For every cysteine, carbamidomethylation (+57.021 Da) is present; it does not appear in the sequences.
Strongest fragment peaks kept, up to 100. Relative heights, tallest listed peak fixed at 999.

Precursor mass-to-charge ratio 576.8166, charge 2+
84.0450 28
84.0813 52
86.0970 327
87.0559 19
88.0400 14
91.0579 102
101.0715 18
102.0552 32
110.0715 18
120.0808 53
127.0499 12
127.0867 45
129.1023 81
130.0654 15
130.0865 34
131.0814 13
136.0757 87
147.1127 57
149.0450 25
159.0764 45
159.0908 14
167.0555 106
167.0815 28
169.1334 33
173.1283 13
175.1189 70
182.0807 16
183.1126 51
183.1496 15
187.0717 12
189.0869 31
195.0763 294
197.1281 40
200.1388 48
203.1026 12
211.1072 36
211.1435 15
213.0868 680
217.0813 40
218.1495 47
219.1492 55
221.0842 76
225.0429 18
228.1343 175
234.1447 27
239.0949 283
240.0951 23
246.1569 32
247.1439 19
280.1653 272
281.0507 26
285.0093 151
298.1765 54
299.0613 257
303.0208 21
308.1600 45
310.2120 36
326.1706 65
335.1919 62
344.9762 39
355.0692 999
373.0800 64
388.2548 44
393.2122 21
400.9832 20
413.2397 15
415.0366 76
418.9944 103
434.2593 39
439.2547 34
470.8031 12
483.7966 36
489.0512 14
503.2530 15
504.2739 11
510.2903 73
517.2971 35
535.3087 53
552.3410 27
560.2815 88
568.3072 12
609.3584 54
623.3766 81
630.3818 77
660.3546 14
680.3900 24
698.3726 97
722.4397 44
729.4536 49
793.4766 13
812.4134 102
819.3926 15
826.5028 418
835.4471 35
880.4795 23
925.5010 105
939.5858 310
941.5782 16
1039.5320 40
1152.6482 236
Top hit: LNLNYTVTSK
Confidence: confident
Close rivals: -
Elemental formula: C51H85N13O17
Theoretical neutral mass: 1151.6186 Da
Backbone bonds with an ion: 9 of 9
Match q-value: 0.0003
Neutral mass: 1151.619 Da
Marked peaks: {"84.0813": "immonium K-17", "86.0970": "immonium L/I", "87.0559": "immonium N", "129.1023": "y(1)-18", "130.0865": "y(1)-17", "136.0757": "immonium Y", "147.1127": "y(1)", "200.1388": "a(2)", "211.1072": "b(2)-17", "228.1343": "b(2)", "234.1447": "y(2)", "335.1919": "y(3)", "434.2593": "y(4)", "517.2971": "y(5)-18", "535.3087": "y(5)", "568.3072": "p-17^2", "698.3726": "y(6)", "812.4134": "y(7)", "925.5010": "y(8)", "1039.5320": "y(9)"}

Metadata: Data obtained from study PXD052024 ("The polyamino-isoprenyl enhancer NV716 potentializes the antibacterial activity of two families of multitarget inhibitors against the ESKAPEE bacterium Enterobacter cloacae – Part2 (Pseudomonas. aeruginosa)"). Biological source: Pseudomonas aeruginosa BWHPSA046. The sample: strain: PAO1; material: total cell lysate; extract: streptavidin enrichment of desthiobiotin-clicked proteins. Cleavage enzyme: trypsin. The instrument was Q Exactive Plus. Fragment m/z values are singly charged equivalents where a charge could be assigned, and as recorded otherwise.